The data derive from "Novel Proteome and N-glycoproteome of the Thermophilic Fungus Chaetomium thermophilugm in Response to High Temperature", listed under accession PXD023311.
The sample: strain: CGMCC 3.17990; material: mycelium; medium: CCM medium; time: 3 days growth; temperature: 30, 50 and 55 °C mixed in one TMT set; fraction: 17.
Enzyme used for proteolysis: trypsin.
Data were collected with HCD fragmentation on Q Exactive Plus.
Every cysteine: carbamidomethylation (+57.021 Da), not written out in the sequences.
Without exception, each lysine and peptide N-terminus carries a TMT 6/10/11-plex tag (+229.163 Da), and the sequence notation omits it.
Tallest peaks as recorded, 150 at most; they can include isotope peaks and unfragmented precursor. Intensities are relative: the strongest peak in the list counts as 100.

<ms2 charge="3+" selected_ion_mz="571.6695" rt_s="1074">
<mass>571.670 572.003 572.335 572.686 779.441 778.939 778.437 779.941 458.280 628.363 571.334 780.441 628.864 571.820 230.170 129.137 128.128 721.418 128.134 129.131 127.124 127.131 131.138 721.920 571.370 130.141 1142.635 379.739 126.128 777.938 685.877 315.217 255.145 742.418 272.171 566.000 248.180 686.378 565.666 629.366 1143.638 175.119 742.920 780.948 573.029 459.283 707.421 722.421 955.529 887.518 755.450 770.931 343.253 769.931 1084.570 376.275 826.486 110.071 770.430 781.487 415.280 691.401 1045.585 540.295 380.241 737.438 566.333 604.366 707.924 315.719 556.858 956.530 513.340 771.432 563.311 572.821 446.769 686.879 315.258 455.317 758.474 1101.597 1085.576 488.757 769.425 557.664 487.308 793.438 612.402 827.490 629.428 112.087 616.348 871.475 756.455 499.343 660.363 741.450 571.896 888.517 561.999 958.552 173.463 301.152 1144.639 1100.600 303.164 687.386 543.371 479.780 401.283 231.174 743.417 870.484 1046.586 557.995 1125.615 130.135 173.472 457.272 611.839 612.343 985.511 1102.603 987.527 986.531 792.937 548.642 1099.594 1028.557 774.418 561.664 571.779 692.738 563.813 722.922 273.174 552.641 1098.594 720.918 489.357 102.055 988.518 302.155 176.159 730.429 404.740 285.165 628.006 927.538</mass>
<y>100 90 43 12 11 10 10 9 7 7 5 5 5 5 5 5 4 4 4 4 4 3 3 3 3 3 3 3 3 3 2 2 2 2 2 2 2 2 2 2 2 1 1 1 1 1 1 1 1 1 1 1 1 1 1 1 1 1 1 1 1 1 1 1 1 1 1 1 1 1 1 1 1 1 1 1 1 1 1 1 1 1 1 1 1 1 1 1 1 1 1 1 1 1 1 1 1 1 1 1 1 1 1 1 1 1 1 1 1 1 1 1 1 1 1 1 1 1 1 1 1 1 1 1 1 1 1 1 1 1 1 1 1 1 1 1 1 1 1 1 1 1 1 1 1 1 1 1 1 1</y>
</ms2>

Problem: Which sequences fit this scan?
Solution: LDLPSAEEKPR
Estimated confidence: high, 99%

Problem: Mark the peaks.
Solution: y(1)+ = 175.119 | y(2)+ = 272.171 | y(3)+ = 629.428 | y(3)++ = 315.217 | y(4)+ = 758.474 | y(4)++ = 379.739 | y(5)+ = 887.518 | y(6)+ = 958.552 | y(6)++ = 479.780 | y(7)+ = 1045.585 | y(8)+ = 1142.635 | y(9)++ = 628.363 | y(10)++ = 685.877 | b(1)+ = 343.253 | b(2)+ = 458.280 | b(5)+ = 755.450 | b(6)+ = 826.486 | b(7)+ = 955.529 | b(8)+ = 1084.570 | b(9)++ = 721.418 | y(2)-NH3+ = 255.145 | y(3)-NH3+ = 612.402 | y(4)-NH3+ = 741.450 | y(5)-NH3+ = 870.484 | y(7)-NH3+ = 1028.557 | y(8)-NH3+ = 1125.615 | y(8)-NH3++ = 563.311 | b(5)-H2O+ = 737.438 | a(1)+ = 315.258 | a(3)+ = 543.371 | a(7)+ = 927.538 | prec-H2O+++ = 565.666 | prec+++ = 571.670 | internal-KP = 455.317 | internal-EK = 487.308 | internal-EEK = 616.348 | internal-AEEK = 687.386 | internal-PSAEEK = 871.475 | imm. E = 102.055 | imm. R-NH3 = 112.087 | whole tag = 230.170 | tag reporter = 126.128 | tag reporter = 127.124 | tag reporter = 127.131 | tag reporter = 128.128 | tag reporter = 128.134 | tag reporter = 129.131 | tag reporter = 129.137 | tag reporter = 130.135 | tag reporter = 130.141 | tag reporter = 131.138 | whole tag iso1 = 231.174 | y(2)+ iso1 = 273.174 | y(3)++ iso1 = 315.719 | y(4)++ iso1 = 380.241 | b(2)+ iso1 = 459.283 | y(8)-NH3++ iso1 = 563.813 | prec-H2O+++ iso1 = 566.000 | prec-H2O+++ iso2 = 566.333 | y(9)++ iso1 = 628.864 | y(9)++ iso2 = 629.366 | y(10)++ iso1 = 686.378 | y(10)++ iso2 = 686.879 | b(9)++ iso1 = 721.920 | b(9)++ iso2 = 722.421 | b(9)++ iso3 = 722.922 | b(5)+ iso1 = 756.455 | b(6)+ iso1 = 827.490 | y(5)+ iso1 = 888.517 | b(7)+ iso1 = 956.530 | y(7)+ iso1 = 1046.586 | b(8)+ iso1 = 1085.576 | y(8)+ iso1 = 1143.638 | y(8)+ iso2 = 1144.639

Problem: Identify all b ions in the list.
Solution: b1, b2, b5, b6, b7, b8 and b9.